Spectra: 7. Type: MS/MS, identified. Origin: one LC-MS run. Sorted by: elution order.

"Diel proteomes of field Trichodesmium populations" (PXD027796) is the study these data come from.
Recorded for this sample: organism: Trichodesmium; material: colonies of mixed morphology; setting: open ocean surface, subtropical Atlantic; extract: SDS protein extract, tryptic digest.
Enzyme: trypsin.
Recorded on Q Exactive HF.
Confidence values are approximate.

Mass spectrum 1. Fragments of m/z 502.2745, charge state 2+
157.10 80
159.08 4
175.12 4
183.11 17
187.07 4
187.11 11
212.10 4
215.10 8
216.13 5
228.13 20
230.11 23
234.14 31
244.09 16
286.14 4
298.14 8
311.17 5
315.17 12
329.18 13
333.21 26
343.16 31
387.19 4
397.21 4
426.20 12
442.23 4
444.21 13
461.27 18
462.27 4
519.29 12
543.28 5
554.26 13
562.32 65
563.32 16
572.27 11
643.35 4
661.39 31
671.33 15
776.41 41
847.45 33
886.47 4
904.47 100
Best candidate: VGADVTQVSK
Est. probability: 0.99
Modified residues: none
Calculated monoisotopic mass: 1002.5346 Da
Cleavages seen: 8 of 9
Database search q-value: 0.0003
Precursor neutral mass: 1002.534 Da
Matched peaks:
| m/z | ion |
|---|---|
| 157.10 | b2 |
| 159.08 | int. AD-CO |
| 187.07 | int. AD |
| 187.11 | int. VS |
| 212.10 | int. TQ-H2O |
| 215.10 | int. DV |
| 216.13 | y2-H2O |
| 228.13 | b3 |
| 230.11 | int. TQ |
| 234.14 | y2 |
| 244.09 | int. GAD |
| 286.14 | int. ADV |
| 311.17 | int. VTQ-H2O |
| 315.17 | a4 |
| 329.18 | int. VTQ |
| 333.21 | y3 |
| 343.16 | b4 |
| 387.19 | int. ADVT |
| 442.23 | b5 |
| 444.21 | int. DVTQ |
| 461.27 | y4 |
| 543.28 | b6 |
| 562.32 | y5 |
| 661.39 | y6 |
| 671.33 | b7 |
| 776.41 | y7 |
| 847.45 | y8 |
| 886.47 | y9-H2O |
| 904.47 | y9 |

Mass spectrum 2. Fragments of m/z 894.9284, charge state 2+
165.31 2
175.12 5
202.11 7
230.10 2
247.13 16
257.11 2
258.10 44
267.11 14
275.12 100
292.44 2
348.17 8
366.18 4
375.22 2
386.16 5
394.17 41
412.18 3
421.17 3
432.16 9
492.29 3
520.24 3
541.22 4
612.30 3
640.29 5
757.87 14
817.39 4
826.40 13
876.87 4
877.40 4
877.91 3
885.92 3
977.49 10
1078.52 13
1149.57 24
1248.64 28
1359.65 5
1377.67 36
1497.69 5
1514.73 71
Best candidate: HHHEVATGGQNELGFR
Est. probability: 0.99
Modified residues: none
Calculated monoisotopic mass: 1787.8452 Da
Cleavages seen: 9 of 15
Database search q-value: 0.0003
Precursor neutral mass: 1787.842 Da
Matched peaks:
| m/z | ion |
|---|---|
| 175.12 | y1 |
| 247.13 | a2 |
| 257.11 | b2-H2O |
| 267.11 | int. HE |
| 275.12 | b2 |
| 348.17 | int. HEV-H2O |
| 366.18 | int. HEV |
| 394.17 | b3-H2O |
| 412.18 | b3 |
| 492.29 | y4 |
| 541.22 | b4 |
| 612.30 | a5 |
| 640.29 | b5 |
| 757.87 | y14^2 |
| 817.39 | y15-H2O^2 |
| 826.40 | y15^2 |
| 885.92 | p-H2O^2 |
| 977.49 | y9 |
| 1078.52 | y10 |
| 1149.57 | y11 |
| 1248.64 | y12 |
| 1359.65 | y13-H2O |
| 1377.67 | y13 |
| 1497.69 | y14-NH3 |
| 1514.73 | y14 |

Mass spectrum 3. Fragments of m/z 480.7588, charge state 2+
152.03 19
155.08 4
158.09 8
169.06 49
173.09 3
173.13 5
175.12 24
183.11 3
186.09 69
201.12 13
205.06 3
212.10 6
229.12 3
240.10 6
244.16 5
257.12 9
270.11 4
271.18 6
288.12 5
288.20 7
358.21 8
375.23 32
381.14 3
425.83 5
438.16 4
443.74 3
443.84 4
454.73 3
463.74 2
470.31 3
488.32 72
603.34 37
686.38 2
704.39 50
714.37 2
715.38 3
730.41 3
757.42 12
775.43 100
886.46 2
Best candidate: GQATDISIR
Est. probability: 0.99
Modified residues: none
Calculated monoisotopic mass: 959.5036 Da
Cleavages seen: 7 of 8
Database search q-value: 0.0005
Precursor neutral mass: 959.503 Da
Matched peaks:
| m/z | ion |
|---|---|
| 155.08 | int. AT-H2O |
| 158.09 | a2 |
| 169.06 | b2-NH3 |
| 173.09 | int. AT |
| 173.13 | int. IS-CO |
| 175.12 | y1 |
| 183.11 | int. IS-H2O |
| 186.09 | b2 |
| 201.12 | int. IS |
| 229.12 | int. DI |
| 240.10 | b3-NH3 |
| 257.12 | b3 |
| 270.11 | int. ATD-H2O |
| 271.18 | y2-NH3 |
| 288.12 | int. ATD |
| 288.20 | y2 |
| 358.21 | y3-NH3 |
| 375.23 | y3 |
| 470.31 | y4-H2O |
| 488.32 | y4 |
| 603.34 | y5 |
| 686.38 | y6-H2O |
| 704.39 | y6 |
| 757.42 | y7-H2O |
| 775.43 | y7 |
| 886.46 | y8-NH3 |

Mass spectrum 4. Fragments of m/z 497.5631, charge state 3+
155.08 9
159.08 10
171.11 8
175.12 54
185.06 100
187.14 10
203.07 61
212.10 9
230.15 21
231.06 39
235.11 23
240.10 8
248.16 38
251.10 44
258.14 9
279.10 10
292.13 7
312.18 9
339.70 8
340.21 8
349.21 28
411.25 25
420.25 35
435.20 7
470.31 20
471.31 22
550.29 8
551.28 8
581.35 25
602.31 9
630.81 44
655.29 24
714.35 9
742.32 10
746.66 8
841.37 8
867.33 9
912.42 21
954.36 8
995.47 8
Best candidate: DDGYRYDSVATTK
Est. probability: 0.90
Modified residues: none
Calculated monoisotopic mass: 1489.6685 Da
Cleavages seen: 5 of 12
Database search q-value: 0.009
Precursor neutral mass: 1489.667 Da
Matched peaks:
| m/z | ion |
|---|---|
| 203.07 | a2 |
| 230.15 | y2-H2O |
| 231.06 | b2 |
| 248.16 | y2 |
| 258.14 | int. SVA |
| 349.21 | y3 |
| 420.25 | y4 |
| 435.20 | int. RYD |
| 602.31 | y10^2 |
| 630.81 | y11^2 |
| 867.33 | b7-H2O |
| 954.36 | b8-H2O |

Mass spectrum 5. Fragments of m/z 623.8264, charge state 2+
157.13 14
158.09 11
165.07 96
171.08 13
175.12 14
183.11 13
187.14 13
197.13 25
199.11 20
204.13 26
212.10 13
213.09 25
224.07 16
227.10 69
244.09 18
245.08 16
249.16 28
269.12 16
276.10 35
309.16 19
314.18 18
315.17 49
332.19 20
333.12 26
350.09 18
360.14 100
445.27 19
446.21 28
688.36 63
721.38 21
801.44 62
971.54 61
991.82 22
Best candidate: M[Oxidation]QGLIDQLQGK
Est. probability: 0.99
Modified residues: oxidation on M1
Calculated monoisotopic mass: 1245.6387 Da
Cleavages seen: 7 of 10
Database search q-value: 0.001
Precursor neutral mass: 1245.638 Da
Matched peaks:
| m/z | ion |
|---|---|
| 204.13 | y2 |
| 212.10 | b2-CH4SO |
| 269.12 | b3-CH4SO |
| 276.10 | b2 |
| 314.18 | y3-H2O |
| 315.17 | y3-NH3 |
| 332.19 | y3 |
| 333.12 | b3 |
| 445.27 | y4 |
| 446.21 | b4 |
| 688.36 | y6 |
| 801.44 | y7 |
| 971.54 | y9 |

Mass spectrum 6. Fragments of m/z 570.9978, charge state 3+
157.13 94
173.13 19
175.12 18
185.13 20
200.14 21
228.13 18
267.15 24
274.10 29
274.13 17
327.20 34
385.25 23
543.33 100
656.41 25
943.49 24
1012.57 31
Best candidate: AISEGLKQDLLGTPIR
Est. probability: 0.90
Modified residues: none
Calculated monoisotopic mass: 1709.9676 Da
Cleavages seen: 6 of 15
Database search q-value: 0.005
Precursor neutral mass: 1709.972 Da
Matched peaks:
| m/z | ion |
|---|---|
| 157.13 | a2 |
| 175.12 | y1 |
| 185.13 | b2 |
| 274.10 | int. SEG |
| 385.25 | y3 |
| 543.33 | y5 |
| 656.41 | y6 |
| 1012.57 | y9 |

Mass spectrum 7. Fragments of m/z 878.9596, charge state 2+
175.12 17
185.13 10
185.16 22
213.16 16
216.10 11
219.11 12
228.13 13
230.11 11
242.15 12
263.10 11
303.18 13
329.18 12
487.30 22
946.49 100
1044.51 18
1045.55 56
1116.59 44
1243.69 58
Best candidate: VIGQNEAVSAVSDAIQR
Est. probability: 0.90
Modified residues: none
Calculated monoisotopic mass: 1755.9115 Da
Cleavages seen: 7 of 16
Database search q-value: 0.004
Precursor neutral mass: 1755.905 Da
Matched peaks:
| m/z | ion |
|---|---|
| 175.12 | y1 |
| 185.13 | int. AI |
| 185.16 | a2 |
| 213.16 | b2 |
| 242.15 | int. IQ |
| 303.18 | y2 |
| 329.18 | int. AVSA |
| 487.30 | y4 |
| 946.49 | y9 |
| 1045.55 | y10 |
| 1116.59 | y11 |